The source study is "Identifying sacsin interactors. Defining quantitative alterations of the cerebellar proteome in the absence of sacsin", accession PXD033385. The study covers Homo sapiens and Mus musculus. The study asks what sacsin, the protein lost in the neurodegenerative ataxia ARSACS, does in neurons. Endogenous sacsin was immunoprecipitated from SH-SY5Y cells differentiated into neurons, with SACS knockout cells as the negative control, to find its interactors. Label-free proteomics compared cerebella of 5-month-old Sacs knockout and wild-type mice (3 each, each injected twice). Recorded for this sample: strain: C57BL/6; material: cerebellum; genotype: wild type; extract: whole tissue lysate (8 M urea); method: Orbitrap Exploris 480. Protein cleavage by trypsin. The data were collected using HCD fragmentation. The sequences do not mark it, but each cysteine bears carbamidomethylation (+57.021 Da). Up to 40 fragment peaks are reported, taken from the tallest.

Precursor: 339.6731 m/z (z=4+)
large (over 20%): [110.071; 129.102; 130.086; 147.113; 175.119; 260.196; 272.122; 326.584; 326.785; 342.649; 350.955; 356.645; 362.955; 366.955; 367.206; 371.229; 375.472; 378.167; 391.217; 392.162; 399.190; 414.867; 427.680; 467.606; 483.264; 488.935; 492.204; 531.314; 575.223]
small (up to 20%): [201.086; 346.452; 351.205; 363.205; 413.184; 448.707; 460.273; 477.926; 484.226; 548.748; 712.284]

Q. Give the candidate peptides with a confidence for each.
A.
  LCREEHAAELK (very high, 99%)

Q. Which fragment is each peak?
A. 110.07 imm. H, 129.10 y1-H2O, 130.09 y1-NH3, 147.11 y1, 260.20 y2, 272.12 internal AAE, 371.23 y3-H2O, 413.18 b6(2+), 414.87 y10(3+), 448.71 b7(2+), 460.27 y4, 484.23 b8(2+), 531.31 y5, 548.75 b9(2+), 575.22 internal CREE

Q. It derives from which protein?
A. GRIP1-associated protein 1 (Gripap1, Q8VD04, Mus musculus), residues 514 to 524.